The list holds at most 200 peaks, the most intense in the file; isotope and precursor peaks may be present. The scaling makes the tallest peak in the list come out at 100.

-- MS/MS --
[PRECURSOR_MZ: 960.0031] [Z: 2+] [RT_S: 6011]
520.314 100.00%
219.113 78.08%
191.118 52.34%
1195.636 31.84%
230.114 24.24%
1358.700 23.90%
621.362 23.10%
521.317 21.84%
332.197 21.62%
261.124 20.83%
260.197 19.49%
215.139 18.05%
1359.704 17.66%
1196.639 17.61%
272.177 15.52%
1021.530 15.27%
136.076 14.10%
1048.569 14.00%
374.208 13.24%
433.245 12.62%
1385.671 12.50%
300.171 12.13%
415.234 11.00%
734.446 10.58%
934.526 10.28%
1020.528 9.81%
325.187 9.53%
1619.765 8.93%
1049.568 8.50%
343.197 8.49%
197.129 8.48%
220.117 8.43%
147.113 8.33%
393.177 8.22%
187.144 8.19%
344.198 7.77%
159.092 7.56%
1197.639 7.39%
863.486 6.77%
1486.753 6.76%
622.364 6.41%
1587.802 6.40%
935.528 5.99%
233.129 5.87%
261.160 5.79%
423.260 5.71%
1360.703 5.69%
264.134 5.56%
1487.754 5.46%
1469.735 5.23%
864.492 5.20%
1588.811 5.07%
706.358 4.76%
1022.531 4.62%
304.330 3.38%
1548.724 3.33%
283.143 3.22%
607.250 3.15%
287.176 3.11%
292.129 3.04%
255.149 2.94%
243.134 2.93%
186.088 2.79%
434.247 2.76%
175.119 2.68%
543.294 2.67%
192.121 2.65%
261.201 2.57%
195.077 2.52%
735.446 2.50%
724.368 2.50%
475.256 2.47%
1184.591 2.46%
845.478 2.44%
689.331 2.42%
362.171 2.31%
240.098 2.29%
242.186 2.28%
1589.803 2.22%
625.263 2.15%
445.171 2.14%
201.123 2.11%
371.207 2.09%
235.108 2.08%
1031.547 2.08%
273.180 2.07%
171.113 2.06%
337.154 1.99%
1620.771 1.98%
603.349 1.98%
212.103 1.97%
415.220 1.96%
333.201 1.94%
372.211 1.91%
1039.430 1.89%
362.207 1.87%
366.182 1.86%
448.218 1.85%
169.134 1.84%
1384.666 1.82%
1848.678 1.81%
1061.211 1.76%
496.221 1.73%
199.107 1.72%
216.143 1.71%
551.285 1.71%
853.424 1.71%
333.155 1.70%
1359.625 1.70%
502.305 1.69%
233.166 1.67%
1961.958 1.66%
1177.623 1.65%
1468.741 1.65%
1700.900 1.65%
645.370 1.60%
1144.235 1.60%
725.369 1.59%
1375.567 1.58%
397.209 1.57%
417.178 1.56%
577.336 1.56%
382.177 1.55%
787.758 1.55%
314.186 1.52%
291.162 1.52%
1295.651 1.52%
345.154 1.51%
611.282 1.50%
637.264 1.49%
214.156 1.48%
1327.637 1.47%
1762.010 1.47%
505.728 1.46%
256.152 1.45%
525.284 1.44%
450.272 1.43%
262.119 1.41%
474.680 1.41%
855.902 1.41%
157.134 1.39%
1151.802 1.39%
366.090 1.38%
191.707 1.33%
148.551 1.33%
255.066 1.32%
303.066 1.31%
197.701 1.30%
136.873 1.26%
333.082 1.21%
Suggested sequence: AFLTQYFNAELTPYIK, probability 0.99
PTMs: none
Elemental formula: C93H135N19O25
Theoretical neutral mass: 1917.9877 Da
Precursor mass error: +2.1 ppm
Intensity explained: 80%
Cleavages seen: 14 of 15
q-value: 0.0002
Residues the ladder does not order: A1-F2
Ion assignments: imm. Y (136.076), y1 (147.113), internal-TP-CO (171.113), internal-NA (186.088), internal-LT-CO (187.144), a2 (191.118), a2 iso1 (192.121), internal-LT-H2O (197.129), internal-TP (199.107), internal-TQ-H2O (212.103), internal-LT (215.139), internal-LT iso1 (216.143), b2 (219.113), b2 iso1 (220.117), internal-TQ (230.114), internal-PY-CO (233.129), internal-FL-CO (233.166), y2-H2O (242.186), internal-EL (243.134), y2 (260.197), internal-PY (261.124), internal-FL (261.160), y2 iso1 (261.201), internal-FN (262.119), internal-QY-CO (264.134), internal-QY (292.129), b3-H2O (314.186), internal-LTQ-H2O (325.187), b3 (332.197), internal-FNA (333.155), b3 iso1 (333.201), internal-LTQ (343.197), internal-FLT-H2O (344.198), internal-TPY (362.171), internal-FLT (362.207), internal-PYI (374.208), internal-TQY (393.177), internal-AELT (415.220), b4-H2O (415.234), y3 (423.260), b4 (433.245), b4 iso1 (434.247), internal-LTPY (475.256), internal-YFNA (496.221), y4-H2O (502.305), y4 (520.314), y4 iso1 (521.317), b5-H2O (543.294), y5-H2O (603.349), y5 (621.362), y5 iso1 (622.364), b6-H2O (706.358), b6 (724.368), b6 iso1 (725.369), y6 (734.446), y6 iso1 (735.446), y7-H2O (845.478), b7-H2O (853.424), y7 (863.486), y7 iso1 (864.492), y8 (934.526), y8 iso1 (935.528), y9-NH3 (1031.547), y9 (1048.569), y9 iso1 (1049.568), y10-H2O (1177.623), y10 (1195.636), y10 iso1 (1196.639), y10 iso2 (1197.639), y11 (1358.700), y11 iso1 (1359.704), y11 iso2 (1360.703), y12-H2O (1468.741), y12-NH3 (1469.735), y12 (1486.753), y12 iso1 (1487.754), y13 (1587.802), y13 iso1 (1588.811), y13 iso2 (1589.803), y14 (1700.900)

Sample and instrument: Enzyme used for proteolysis: trypsin. Instrument | Q Exactive.